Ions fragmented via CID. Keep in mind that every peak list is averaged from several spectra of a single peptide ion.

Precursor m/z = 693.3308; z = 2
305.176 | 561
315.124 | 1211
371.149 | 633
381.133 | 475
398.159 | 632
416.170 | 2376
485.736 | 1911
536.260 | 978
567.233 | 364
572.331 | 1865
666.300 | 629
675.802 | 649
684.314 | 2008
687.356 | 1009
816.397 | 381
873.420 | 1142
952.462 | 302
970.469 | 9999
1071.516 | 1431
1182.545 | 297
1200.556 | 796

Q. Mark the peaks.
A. 305.18 = y3 | 315.12 = b3 | 398.16 = b4-18 | 416.17 = b4 | 485.74 = y10(2+) | 536.26 = y11(2+) | 567.23 = int. PGEDPA | 572.33 = y6 | 684.31 = parent-18(2+) | 687.36 = y7 | 816.40 = y8 | 873.42 = y9 | 952.46 = y10-18 | 970.47 = y10 | 1071.52 = y11 | 1182.55 = y12-18 | 1200.56 = y12

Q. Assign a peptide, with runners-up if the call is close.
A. GQETPGEDPAVASK
Est. probability: 99%

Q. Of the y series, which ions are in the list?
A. y3, y6, y7, y8, y9, y10, y11 and y12.

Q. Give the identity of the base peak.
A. That's y10 at m/z 970.469, in other words the last 10 residues (PGEDPAVASK), charge 1+.

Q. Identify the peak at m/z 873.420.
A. The ion y9 accounts for m/z 873.420: the last 9 residues (GEDPAVASK), charge 1+.